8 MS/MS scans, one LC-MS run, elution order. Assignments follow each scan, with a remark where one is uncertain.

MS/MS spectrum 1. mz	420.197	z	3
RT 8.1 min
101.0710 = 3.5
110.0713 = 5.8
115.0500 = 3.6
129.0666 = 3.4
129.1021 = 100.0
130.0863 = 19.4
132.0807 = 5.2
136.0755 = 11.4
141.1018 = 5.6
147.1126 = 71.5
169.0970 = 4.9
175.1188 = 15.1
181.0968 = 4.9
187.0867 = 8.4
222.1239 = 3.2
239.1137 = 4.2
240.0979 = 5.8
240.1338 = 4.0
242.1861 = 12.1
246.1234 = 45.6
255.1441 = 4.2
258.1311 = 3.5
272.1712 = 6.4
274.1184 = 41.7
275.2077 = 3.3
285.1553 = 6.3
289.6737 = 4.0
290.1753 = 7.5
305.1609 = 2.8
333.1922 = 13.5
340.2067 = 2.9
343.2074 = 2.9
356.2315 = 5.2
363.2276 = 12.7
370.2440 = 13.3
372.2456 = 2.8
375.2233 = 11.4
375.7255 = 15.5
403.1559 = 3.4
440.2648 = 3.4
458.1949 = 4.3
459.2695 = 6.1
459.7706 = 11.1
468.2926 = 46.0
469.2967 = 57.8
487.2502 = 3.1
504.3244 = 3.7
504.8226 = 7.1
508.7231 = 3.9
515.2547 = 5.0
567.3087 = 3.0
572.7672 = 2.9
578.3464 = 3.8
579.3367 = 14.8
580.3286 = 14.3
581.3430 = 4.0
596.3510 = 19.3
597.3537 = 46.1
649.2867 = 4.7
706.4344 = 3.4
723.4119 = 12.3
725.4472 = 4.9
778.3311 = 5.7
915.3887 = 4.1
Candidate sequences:
  NKTHEC[Propionamide]NWR (low)
Peak annotations:
101.0710 = 3.5 none
110.0713 = 5.8 Imm-H
115.0500 = 3.6 none
129.0666 = 3.4 none
129.1021 = 100.0 none
130.0863 = 19.4 none
132.0807 = 5.2 none
136.0755 = 11.4 none
141.1018 = 5.6 none
147.1126 = 71.5 none
169.0970 = 4.9 none
175.1188 = 15.1 y(1)
181.0968 = 4.9 none
187.0867 = 8.4 none
222.1239 = 3.2 none
239.1137 = 4.2 none
240.0979 = 5.8 none
240.1338 = 4.0 none
242.1861 = 12.1 none
246.1234 = 45.6 none
255.1441 = 4.2 none
258.1311 = 3.5 none
272.1712 = 6.4 none
274.1184 = 41.7 none
275.2077 = 3.3 none
285.1553 = 6.3 none
289.6737 = 4.0 none
290.1753 = 7.5 none
305.1609 = 2.8 none
333.1922 = 13.5 none
340.2067 = 2.9 none
343.2074 = 2.9 none
356.2315 = 5.2 none
363.2276 = 12.7 none
370.2440 = 13.3 none
372.2456 = 2.8 none
375.2233 = 11.4 none
375.7255 = 15.5 none
403.1559 = 3.4 none
440.2648 = 3.4 none
458.1949 = 4.3 y(6)++
459.2695 = 6.1 none
459.7706 = 11.1 none
468.2926 = 46.0 none
469.2967 = 57.8 none
487.2502 = 3.1 none
504.3244 = 3.7 none
504.8226 = 7.1 none
508.7231 = 3.9 y(7)++
515.2547 = 5.0 none
567.3087 = 3.0 none
572.7672 = 2.9 y(8)++
578.3464 = 3.8 none
579.3367 = 14.8 none
580.3286 = 14.3 none
581.3430 = 4.0 none
596.3510 = 19.3 none
597.3537 = 46.1 none
649.2867 = 4.7 y(4)
706.4344 = 3.4 none
723.4119 = 12.3 none
725.4472 = 4.9 none
778.3311 = 5.7 y(5)
915.3887 = 4.1 y(6)

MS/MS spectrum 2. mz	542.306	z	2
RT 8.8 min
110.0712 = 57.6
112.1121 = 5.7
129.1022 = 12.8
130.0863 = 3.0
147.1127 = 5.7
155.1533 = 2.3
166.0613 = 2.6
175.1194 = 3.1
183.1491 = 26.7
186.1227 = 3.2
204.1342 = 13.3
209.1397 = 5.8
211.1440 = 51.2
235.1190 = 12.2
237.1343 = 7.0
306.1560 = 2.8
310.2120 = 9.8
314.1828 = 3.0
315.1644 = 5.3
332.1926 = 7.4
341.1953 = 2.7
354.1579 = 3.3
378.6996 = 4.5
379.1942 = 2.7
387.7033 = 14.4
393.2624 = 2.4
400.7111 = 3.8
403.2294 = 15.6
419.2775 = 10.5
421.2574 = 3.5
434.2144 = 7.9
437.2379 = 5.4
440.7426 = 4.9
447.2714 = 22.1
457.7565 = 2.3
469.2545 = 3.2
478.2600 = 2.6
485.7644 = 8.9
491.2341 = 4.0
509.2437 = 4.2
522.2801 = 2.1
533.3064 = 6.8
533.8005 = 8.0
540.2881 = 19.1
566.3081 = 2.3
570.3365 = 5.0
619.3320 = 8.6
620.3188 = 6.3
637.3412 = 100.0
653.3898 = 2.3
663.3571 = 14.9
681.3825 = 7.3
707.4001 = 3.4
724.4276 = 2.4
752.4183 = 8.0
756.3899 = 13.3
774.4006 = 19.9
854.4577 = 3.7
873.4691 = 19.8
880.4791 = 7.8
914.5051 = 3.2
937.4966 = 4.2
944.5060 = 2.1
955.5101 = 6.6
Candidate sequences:
  [Delta:H(2)C(2)]-LAVHPHAQGK (fairly high)
Backbone bonds with an ion: 9 of 9
Peak annotations:
110.0712 = 57.6 Imm-H
112.1121 = 5.7 a(1)
129.1022 = 12.8 y(1)-H2O
130.0863 = 3.0 y(1)-NH3
147.1127 = 5.7 y(1)
155.1533 = 2.3 none
166.0613 = 2.6 none
175.1194 = 3.1 none
183.1491 = 26.7 a(2)
186.1227 = 3.2 y(2)-H2O
204.1342 = 13.3 y(2)
209.1397 = 5.8 internal VH-CO
211.1440 = 51.2 b(2)
235.1190 = 12.2 internal HP
237.1343 = 7.0 internal VH
306.1560 = 2.8 internal PHA
310.2120 = 9.8 b(3)
314.1828 = 3.0 y(3)-H2O
315.1644 = 5.3 y(3)-NH3
332.1926 = 7.4 y(3)
341.1953 = 2.7 b(6)++
354.1579 = 3.3 none
378.6996 = 4.5 none
379.1942 = 2.7 y(7)-NH3++
387.7033 = 14.4 y(7)++
393.2624 = 2.4 none
400.7111 = 3.8 none
403.2294 = 15.6 y(4)
419.2775 = 10.5 a(4)
421.2574 = 3.5 none
434.2144 = 7.9 internal PHAQ
437.2379 = 5.4 y(8)++
440.7426 = 4.9 b(8)++
447.2714 = 22.1 b(4)
457.7565 = 2.3 none
469.2545 = 3.2 b(9)++
478.2600 = 2.6 none
485.7644 = 8.9 none
491.2341 = 4.0 internal PHAQG
509.2437 = 4.2 none
522.2801 = 2.1 none
533.3064 = 6.8 p-H2O++
533.8005 = 8.0 none
540.2881 = 19.1 y(5)
566.3081 = 2.3 none
570.3365 = 5.0 none
619.3320 = 8.6 none
620.3188 = 6.3 y(6)-NH3
637.3412 = 100.0 y(6)
653.3898 = 2.3 a(6)
663.3571 = 14.9 none
681.3825 = 7.3 b(6)
707.4001 = 3.4 none
724.4276 = 2.4 a(7)
752.4183 = 8.0 b(7)
756.3899 = 13.3 none
774.4006 = 19.9 y(7)
854.4577 = 3.7 none
873.4691 = 19.8 y(8)
880.4791 = 7.8 b(8)
914.5051 = 3.2 none
937.4966 = 4.2 b(9)
944.5060 = 2.1 y(9)
955.5101 = 6.6 none

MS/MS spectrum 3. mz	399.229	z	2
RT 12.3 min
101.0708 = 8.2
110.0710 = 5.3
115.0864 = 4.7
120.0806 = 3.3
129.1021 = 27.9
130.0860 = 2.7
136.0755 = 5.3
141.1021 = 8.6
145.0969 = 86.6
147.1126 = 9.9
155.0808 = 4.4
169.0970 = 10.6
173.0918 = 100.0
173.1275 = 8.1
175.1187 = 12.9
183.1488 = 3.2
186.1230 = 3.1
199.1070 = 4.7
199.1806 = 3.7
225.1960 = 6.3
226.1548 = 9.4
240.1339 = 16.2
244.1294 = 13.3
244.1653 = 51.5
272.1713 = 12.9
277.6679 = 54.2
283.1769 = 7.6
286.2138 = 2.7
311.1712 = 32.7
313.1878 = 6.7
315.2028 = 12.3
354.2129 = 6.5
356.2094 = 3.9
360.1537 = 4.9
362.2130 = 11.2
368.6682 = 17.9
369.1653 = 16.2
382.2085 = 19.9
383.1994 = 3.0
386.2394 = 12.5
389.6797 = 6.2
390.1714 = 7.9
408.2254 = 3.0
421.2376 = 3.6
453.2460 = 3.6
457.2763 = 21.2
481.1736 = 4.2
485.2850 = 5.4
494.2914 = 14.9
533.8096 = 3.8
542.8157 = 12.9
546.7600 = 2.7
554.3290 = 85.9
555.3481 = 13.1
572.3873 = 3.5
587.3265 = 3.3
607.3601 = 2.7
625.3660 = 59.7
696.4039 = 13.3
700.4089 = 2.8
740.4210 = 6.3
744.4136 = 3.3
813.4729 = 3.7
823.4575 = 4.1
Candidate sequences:
  TAAPAAAPK (high)
Backbone bonds with an ion: 8 of 8
Specificity: one end was not made by the enzyme
Peak annotations:
101.0708 = 8.2 none
110.0710 = 5.3 none
115.0864 = 4.7 none
120.0806 = 3.3 none
129.1021 = 27.9 y(1)-H2O
130.0860 = 2.7 y(1)-NH3
136.0755 = 5.3 none
141.1021 = 8.6 internal AP-CO
145.0969 = 86.6 a(2)
147.1126 = 9.9 y(1)
155.0808 = 4.4 b(2)-H2O
169.0970 = 10.6 internal AP
173.0918 = 100.0 b(2)
173.1275 = 8.1 none
175.1187 = 12.9 none
183.1488 = 3.2 none
186.1230 = 3.1 none
199.1070 = 4.7 none
199.1806 = 3.7 none
225.1960 = 6.3 none
226.1548 = 9.4 y(2)-H2O
240.1339 = 16.2 internal AAP
244.1294 = 13.3 b(3)
244.1653 = 51.5 y(2)
272.1713 = 12.9 none
277.6679 = 54.2 y(6)++
283.1769 = 7.6 none
286.2138 = 2.7 none
311.1712 = 32.7 internal AAPA
313.1878 = 6.7 y(7)++
315.2028 = 12.3 y(3)
354.2129 = 6.5 none
356.2094 = 3.9 none
360.1537 = 4.9 none
362.2130 = 11.2 none
368.6682 = 17.9 none
369.1653 = 16.2 none
382.2085 = 19.9 none
383.1994 = 3.0 none
386.2394 = 12.5 y(4)
389.6797 = 6.2 none
390.1714 = 7.9 none
408.2254 = 3.0 internal PAAAP
421.2376 = 3.6 none
453.2460 = 3.6 none
457.2763 = 21.2 y(5)
481.1736 = 4.2 none
485.2850 = 5.4 none
494.2914 = 14.9 none
533.8096 = 3.8 none
542.8157 = 12.9 none
546.7600 = 2.7 none
554.3290 = 85.9 y(6)
555.3481 = 13.1 none
572.3873 = 3.5 none
587.3265 = 3.3 none
607.3601 = 2.7 none
625.3660 = 59.7 y(7)
696.4039 = 13.3 y(8)
700.4089 = 2.8 none
740.4210 = 6.3 none
744.4136 = 3.3 none
813.4729 = 3.7 none
823.4575 = 4.1 none

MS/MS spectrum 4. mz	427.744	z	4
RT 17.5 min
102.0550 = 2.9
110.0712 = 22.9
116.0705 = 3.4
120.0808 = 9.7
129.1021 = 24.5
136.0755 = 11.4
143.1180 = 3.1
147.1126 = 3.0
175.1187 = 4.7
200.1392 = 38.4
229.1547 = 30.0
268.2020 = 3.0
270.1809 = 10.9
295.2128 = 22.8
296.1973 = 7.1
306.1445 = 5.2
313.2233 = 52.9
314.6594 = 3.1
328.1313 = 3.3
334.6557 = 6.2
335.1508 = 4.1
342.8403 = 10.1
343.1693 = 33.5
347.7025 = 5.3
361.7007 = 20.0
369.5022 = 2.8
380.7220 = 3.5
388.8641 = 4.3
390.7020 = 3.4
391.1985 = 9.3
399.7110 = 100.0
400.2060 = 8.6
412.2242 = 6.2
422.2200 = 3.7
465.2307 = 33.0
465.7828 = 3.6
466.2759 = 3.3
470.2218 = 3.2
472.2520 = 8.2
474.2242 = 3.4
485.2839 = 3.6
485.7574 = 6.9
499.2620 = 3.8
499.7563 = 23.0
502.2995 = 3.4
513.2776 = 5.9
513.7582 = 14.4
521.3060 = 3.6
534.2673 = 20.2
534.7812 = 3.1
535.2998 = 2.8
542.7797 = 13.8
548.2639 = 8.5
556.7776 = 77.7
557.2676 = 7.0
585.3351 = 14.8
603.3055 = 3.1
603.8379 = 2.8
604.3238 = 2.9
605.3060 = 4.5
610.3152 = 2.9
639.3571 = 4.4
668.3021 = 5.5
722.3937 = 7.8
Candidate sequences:
  RAN[Deamidated]GLKSDLIHINQK (low)
Peak annotations:
102.0550 = 2.9 none
110.0712 = 22.9 Imm-H
116.0705 = 3.4 none
120.0808 = 9.7 none
129.1021 = 24.5 y(1)-H2O
136.0755 = 11.4 none
143.1180 = 3.1 none
147.1126 = 3.0 y(1)
175.1187 = 4.7 none
200.1392 = 38.4 none
229.1547 = 30.0 none
268.2020 = 3.0 none
270.1809 = 10.9 none
295.2128 = 22.8 none
296.1973 = 7.1 none
306.1445 = 5.2 none
313.2233 = 52.9 none
314.6594 = 3.1 none
328.1313 = 3.3 none
334.6557 = 6.2 none
335.1508 = 4.1 none
342.8403 = 10.1 none
343.1693 = 33.5 b(3)
347.7025 = 5.3 none
361.7007 = 20.0 none
369.5022 = 2.8 none
380.7220 = 3.5 none
388.8641 = 4.3 none
390.7020 = 3.4 none
391.1985 = 9.3 none
399.7110 = 100.0 none
400.2060 = 8.6 none
412.2242 = 6.2 none
422.2200 = 3.7 b(8)++
465.2307 = 33.0 none
465.7828 = 3.6 none
466.2759 = 3.3 none
470.2218 = 3.2 none
472.2520 = 8.2 none
474.2242 = 3.4 none
485.2839 = 3.6 a(5)
485.7574 = 6.9 none
499.2620 = 3.8 none
499.7563 = 23.0 none
502.2995 = 3.4 y(4)
513.2776 = 5.9 b(5)
513.7582 = 14.4 none
521.3060 = 3.6 none
534.2673 = 20.2 none
534.7812 = 3.1 none
535.2998 = 2.8 b(10)++
542.7797 = 13.8 none
548.2639 = 8.5 none
556.7776 = 77.7 none
557.2676 = 7.0 none
585.3351 = 14.8 none
603.3055 = 3.1 none
603.8379 = 2.8 b(11)++
604.3238 = 2.9 none
605.3060 = 4.5 none
610.3152 = 2.9 none
639.3571 = 4.4 y(5)
668.3021 = 5.5 none
722.3937 = 7.8 none

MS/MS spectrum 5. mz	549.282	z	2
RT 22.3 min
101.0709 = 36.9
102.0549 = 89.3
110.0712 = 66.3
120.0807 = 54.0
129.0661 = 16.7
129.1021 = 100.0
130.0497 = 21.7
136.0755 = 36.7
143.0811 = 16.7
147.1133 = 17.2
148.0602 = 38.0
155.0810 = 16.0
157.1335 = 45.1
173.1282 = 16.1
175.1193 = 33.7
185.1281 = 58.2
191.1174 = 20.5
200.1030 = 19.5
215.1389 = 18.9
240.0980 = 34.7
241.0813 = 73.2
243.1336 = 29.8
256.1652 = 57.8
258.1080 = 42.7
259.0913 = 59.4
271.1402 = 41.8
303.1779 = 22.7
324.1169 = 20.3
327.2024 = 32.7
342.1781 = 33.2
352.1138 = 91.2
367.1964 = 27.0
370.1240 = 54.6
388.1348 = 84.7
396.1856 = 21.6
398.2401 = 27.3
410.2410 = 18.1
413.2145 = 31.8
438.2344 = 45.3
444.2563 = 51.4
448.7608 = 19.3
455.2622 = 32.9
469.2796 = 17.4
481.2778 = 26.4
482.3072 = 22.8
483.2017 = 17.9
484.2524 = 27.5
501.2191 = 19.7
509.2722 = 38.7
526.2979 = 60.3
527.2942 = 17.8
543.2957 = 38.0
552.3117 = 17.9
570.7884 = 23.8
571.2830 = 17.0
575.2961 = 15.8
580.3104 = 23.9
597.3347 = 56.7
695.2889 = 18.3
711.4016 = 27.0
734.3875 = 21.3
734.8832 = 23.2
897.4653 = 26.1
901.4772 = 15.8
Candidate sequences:
  LAAAQAALEQ[Ammonia-loss]E (medium)
Peak annotations:
101.0709 = 36.9 Imm-Q
102.0549 = 89.3 Imm-E
110.0712 = 66.3 none
120.0807 = 54.0 none
129.0661 = 16.7 none
129.1021 = 100.0 none
130.0497 = 21.7 y(1)-H2O
136.0755 = 36.7 none
143.0811 = 16.7 none
147.1133 = 17.2 none
148.0602 = 38.0 y(1)
155.0810 = 16.0 none
157.1335 = 45.1 a(2)
173.1282 = 16.1 none
175.1193 = 33.7 none
185.1281 = 58.2 b(2)
191.1174 = 20.5 none
200.1030 = 19.5 none
215.1389 = 18.9 none
240.0980 = 34.7 none
241.0813 = 73.2 y(2)-H2O
243.1336 = 29.8 none
256.1652 = 57.8 b(3)
258.1080 = 42.7 none
259.0913 = 59.4 y(2)
271.1402 = 41.8 internal AAQ
303.1779 = 22.7 none
324.1169 = 20.3 none
327.2024 = 32.7 b(4)
342.1781 = 33.2 internal AAAQ
352.1138 = 91.2 none
367.1964 = 27.0 none
370.1240 = 54.6 y(3)-H2O
388.1348 = 84.7 y(3)
396.1856 = 21.6 none
398.2401 = 27.3 none
410.2410 = 18.1 none
413.2145 = 31.8 none
438.2344 = 45.3 b(5)-NH3
444.2563 = 51.4 none
448.7608 = 19.3 none
455.2622 = 32.9 b(5)
469.2796 = 17.4 none
481.2778 = 26.4 none
482.3072 = 22.8 none
483.2017 = 17.9 none
484.2524 = 27.5 none
501.2191 = 19.7 y(4)
509.2722 = 38.7 b(6)-NH3
526.2979 = 60.3 b(6)
527.2942 = 17.8 none
543.2957 = 38.0 none
552.3117 = 17.9 none
570.7884 = 23.8 none
571.2830 = 17.0 none
575.2961 = 15.8 none
580.3104 = 23.9 b(7)-NH3
597.3347 = 56.7 b(7)
695.2889 = 18.3 none
711.4016 = 27.0 none
734.3875 = 21.3 none
734.8832 = 23.2 none
897.4653 = 26.1 none
901.4772 = 15.8 none

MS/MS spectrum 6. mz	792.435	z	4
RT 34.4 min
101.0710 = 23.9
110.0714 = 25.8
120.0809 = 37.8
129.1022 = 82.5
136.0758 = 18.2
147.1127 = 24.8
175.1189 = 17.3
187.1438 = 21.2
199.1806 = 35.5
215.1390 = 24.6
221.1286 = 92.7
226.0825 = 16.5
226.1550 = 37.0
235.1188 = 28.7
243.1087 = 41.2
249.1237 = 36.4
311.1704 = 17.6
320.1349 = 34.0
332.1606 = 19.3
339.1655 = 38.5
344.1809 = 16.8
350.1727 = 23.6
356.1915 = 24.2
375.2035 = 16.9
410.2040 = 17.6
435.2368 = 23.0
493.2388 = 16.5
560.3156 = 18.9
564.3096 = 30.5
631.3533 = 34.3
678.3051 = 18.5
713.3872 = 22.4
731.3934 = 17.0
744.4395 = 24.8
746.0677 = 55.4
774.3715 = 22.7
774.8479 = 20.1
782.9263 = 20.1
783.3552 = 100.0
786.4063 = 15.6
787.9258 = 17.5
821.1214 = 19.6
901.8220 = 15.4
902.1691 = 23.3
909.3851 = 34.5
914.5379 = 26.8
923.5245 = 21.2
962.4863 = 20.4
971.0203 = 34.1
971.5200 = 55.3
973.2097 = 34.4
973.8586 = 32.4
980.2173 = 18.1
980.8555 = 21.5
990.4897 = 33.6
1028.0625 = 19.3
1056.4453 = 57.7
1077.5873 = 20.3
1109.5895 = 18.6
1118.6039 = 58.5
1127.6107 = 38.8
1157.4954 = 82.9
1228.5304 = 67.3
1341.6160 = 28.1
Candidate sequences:
  TFTLELPKPPSGEKSAIELPSKSTYIFGK with an M+1 precursor (fairly high)
Backbone bonds with an ion: 7 of 28
Peak annotations:
101.0710 = 23.9 none
110.0714 = 25.8 none
120.0809 = 37.8 Imm-F
129.1022 = 82.5 y(1)-H2O
136.0758 = 18.2 Imm-Y
147.1127 = 24.8 y(1)
175.1189 = 17.3 none
187.1438 = 21.2 none
199.1806 = 35.5 none
215.1390 = 24.6 none
221.1286 = 92.7 a(2)
226.0825 = 16.5 none
226.1550 = 37.0 none
235.1188 = 28.7 none
243.1087 = 41.2 none
249.1237 = 36.4 b(2)
311.1704 = 17.6 none
320.1349 = 34.0 none
332.1606 = 19.3 b(3)-H2O
339.1655 = 38.5 internal PPSG
344.1809 = 16.8 internal TLE
350.1727 = 23.6 b(3)
356.1915 = 24.2 y(6)-NH3++
375.2035 = 16.9 none
410.2040 = 17.6 none
435.2368 = 23.0 none
493.2388 = 16.5 none
560.3156 = 18.9 none
564.3096 = 30.5 y(10)++
631.3533 = 34.3 none
678.3051 = 18.5 none
713.3872 = 22.4 none
731.3934 = 17.0 none
744.4395 = 24.8 none
746.0677 = 55.4 y(21)+++
774.3715 = 22.7 none
774.8479 = 20.1 none
782.9263 = 20.1 none
783.3552 = 100.0 none
786.4063 = 15.6 none
787.9258 = 17.5 p-NH3++++
821.1214 = 19.6 y(23)+++
901.8220 = 15.4 y(25)+++
902.1691 = 23.3 none
909.3851 = 34.5 none
914.5379 = 26.8 none
923.5245 = 21.2 none
962.4863 = 20.4 none
971.0203 = 34.1 none
971.5200 = 55.3 none
973.2097 = 34.4 y(27)+++
973.8586 = 32.4 none
980.2173 = 18.1 none
980.8555 = 21.5 none
990.4897 = 33.6 none
1028.0625 = 19.3 none
1056.4453 = 57.7 none
1077.5873 = 20.3 none
1109.5895 = 18.6 y(10)-H2O
1118.6039 = 58.5 y(21)++
1127.6107 = 38.8 y(10)
1157.4954 = 82.9 none
1228.5304 = 67.3 none
1341.6160 = 28.1 none

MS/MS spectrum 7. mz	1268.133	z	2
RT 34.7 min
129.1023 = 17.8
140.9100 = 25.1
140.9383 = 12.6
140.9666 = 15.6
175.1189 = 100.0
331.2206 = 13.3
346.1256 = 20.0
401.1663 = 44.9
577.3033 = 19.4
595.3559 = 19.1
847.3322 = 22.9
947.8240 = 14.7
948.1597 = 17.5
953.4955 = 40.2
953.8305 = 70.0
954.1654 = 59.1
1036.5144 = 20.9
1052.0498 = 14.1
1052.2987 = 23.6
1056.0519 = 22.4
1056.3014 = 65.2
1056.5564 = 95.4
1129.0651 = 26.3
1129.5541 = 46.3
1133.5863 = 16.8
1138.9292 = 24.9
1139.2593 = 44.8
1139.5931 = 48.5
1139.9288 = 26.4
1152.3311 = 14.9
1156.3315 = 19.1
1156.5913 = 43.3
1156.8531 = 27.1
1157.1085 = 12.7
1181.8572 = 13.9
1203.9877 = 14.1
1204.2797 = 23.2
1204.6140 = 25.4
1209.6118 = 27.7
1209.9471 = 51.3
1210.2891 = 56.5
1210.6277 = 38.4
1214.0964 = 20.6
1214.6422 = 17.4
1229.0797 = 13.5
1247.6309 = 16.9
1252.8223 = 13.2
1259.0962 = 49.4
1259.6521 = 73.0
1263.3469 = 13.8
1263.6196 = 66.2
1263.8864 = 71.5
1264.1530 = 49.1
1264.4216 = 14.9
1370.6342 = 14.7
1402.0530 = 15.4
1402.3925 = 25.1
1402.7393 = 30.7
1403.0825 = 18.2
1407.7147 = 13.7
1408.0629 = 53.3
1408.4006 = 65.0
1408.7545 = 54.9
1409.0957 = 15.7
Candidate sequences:
  GRENAHQELGYDVFNKVIADMK with an M+1 precursor (very low)
  AGGM[Oxidation]APAAGMLMEVRRLLDEGAFR (very low)
  GREN[Deamidated]AHQELGYDVFNKVIADMK (very low)
  GRENAHQELGYDVFN[Deamidated]KVIADMK (very low)
Peak annotations for the first candidate:
129.1023 = 17.8 y(1)-H2O
140.9100 = 25.1 none
140.9383 = 12.6 none
140.9666 = 15.6 none
175.1189 = 100.0 none
331.2206 = 13.3 none
346.1256 = 20.0 none
401.1663 = 44.9 none
577.3033 = 19.4 y(5)
595.3559 = 19.1 none
847.3322 = 22.9 none
947.8240 = 14.7 none
948.1597 = 17.5 none
953.4955 = 40.2 none
953.8305 = 70.0 none
954.1654 = 59.1 none
1036.5144 = 20.9 none
1052.0498 = 14.1 none
1052.2987 = 23.6 none
1056.0519 = 22.4 none
1056.3014 = 65.2 none
1056.5564 = 95.4 none
1129.0651 = 26.3 b(20)++
1129.5541 = 46.3 none
1133.5863 = 16.8 none
1138.9292 = 24.9 none
1139.2593 = 44.8 none
1139.5931 = 48.5 none
1139.9288 = 26.4 none
1152.3311 = 14.9 none
1156.3315 = 19.1 none
1156.5913 = 43.3 none
1156.8531 = 27.1 none
1157.1085 = 12.7 none
1181.8572 = 13.9 none
1203.9877 = 14.1 none
1204.2797 = 23.2 none
1204.6140 = 25.4 none
1209.6118 = 27.7 none
1209.9471 = 51.3 none
1210.2891 = 56.5 none
1210.6277 = 38.4 none
1214.0964 = 20.6 none
1214.6422 = 17.4 none
1229.0797 = 13.5 none
1247.6309 = 16.9 none
1252.8223 = 13.2 none
1259.0962 = 49.4 p-NH3++
1259.6521 = 73.0 none
1263.3469 = 13.8 none
1263.6196 = 66.2 none
1263.8864 = 71.5 none
1264.1530 = 49.1 none
1264.4216 = 14.9 none
1370.6342 = 14.7 b(12)
1402.0530 = 15.4 none
1402.3925 = 25.1 none
1402.7393 = 30.7 none
1403.0825 = 18.2 none
1407.7147 = 13.7 none
1408.0629 = 53.3 none
1408.4006 = 65.0 none
1408.7545 = 54.9 none
1409.0957 = 15.7 none

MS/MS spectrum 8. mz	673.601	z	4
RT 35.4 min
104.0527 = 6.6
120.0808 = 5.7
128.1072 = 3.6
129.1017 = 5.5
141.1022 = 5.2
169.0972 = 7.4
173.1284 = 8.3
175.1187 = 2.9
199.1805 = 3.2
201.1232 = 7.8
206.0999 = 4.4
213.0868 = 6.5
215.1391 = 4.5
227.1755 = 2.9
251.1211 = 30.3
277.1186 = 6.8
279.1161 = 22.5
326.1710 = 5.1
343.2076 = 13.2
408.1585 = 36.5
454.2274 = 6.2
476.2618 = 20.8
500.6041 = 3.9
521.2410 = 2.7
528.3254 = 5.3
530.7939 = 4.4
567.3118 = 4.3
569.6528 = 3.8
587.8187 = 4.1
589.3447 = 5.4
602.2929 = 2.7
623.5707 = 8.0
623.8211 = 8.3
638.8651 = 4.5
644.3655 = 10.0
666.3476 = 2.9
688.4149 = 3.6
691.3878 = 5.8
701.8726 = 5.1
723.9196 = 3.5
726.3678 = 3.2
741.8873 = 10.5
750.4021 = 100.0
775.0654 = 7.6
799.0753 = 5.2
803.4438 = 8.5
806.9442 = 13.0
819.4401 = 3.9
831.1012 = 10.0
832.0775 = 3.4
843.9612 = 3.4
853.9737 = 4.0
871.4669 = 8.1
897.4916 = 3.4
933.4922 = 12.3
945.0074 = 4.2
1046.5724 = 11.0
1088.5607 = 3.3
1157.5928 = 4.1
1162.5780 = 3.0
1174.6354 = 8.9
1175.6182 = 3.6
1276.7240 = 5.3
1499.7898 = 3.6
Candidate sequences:
  VTPAFSDC[Propionamide]INKLGVDEKDVIPFGR (medium)
Peak annotations:
104.0527 = 6.6 none
120.0808 = 5.7 Imm-F
128.1072 = 3.6 none
129.1017 = 5.5 none
141.1022 = 5.2 none
169.0972 = 7.4 none
173.1284 = 8.3 a(2)
175.1187 = 2.9 y(1)
199.1805 = 3.2 none
201.1232 = 7.8 b(2)
206.0999 = 4.4 none
213.0868 = 6.5 none
215.1391 = 4.5 none
227.1755 = 2.9 none
251.1211 = 30.3 none
277.1186 = 6.8 none
279.1161 = 22.5 none
326.1710 = 5.1 none
343.2076 = 13.2 none
408.1585 = 36.5 none
454.2274 = 6.2 none
476.2618 = 20.8 y(4)
500.6041 = 3.9 none
521.2410 = 2.7 none
528.3254 = 5.3 none
530.7939 = 4.4 y(9)++
567.3118 = 4.3 none
569.6528 = 3.8 none
587.8187 = 4.1 none
589.3447 = 5.4 y(5)
602.2929 = 2.7 none
623.5707 = 8.0 y(22)++++
623.8211 = 8.3 y(22)++++ 13C
638.8651 = 4.5 none
644.3655 = 10.0 none
666.3476 = 2.9 y(12)++
688.4149 = 3.6 y(6)
691.3878 = 5.8 none
701.8726 = 5.1 none
723.9196 = 3.5 none
726.3678 = 3.2 none
741.8873 = 10.5 none
750.4021 = 100.0 none
775.0654 = 7.6 y(20)+++
799.0753 = 5.2 none
803.4438 = 8.5 y(7)
806.9442 = 13.0 none
819.4401 = 3.9 none
831.1012 = 10.0 y(22)+++
832.0775 = 3.4 none
843.9612 = 3.4 y(15)++
853.9737 = 4.0 none
871.4669 = 8.1 none
897.4916 = 3.4 none
933.4922 = 12.3 none
945.0074 = 4.2 none
1046.5724 = 11.0 none
1088.5607 = 3.3 y(19)++
1157.5928 = 4.1 y(10)-H2O
1162.5780 = 3.0 none
1174.6354 = 8.9 none
1175.6182 = 3.6 y(10)
1276.7240 = 5.3 none
1499.7898 = 3.6 none

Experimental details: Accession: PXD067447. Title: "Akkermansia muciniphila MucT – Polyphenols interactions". The sample material stems from Akkermansia muciniphila ATCC BAA-835. The sample: strain: MucT (ATCC BAA-835); material: cells; medium: basal medium; treatment: vehicle control; time: 21 h. Proteins were subjected to digestion with trypsin. Acquisition: HCD on Orbitrap Exploris 480.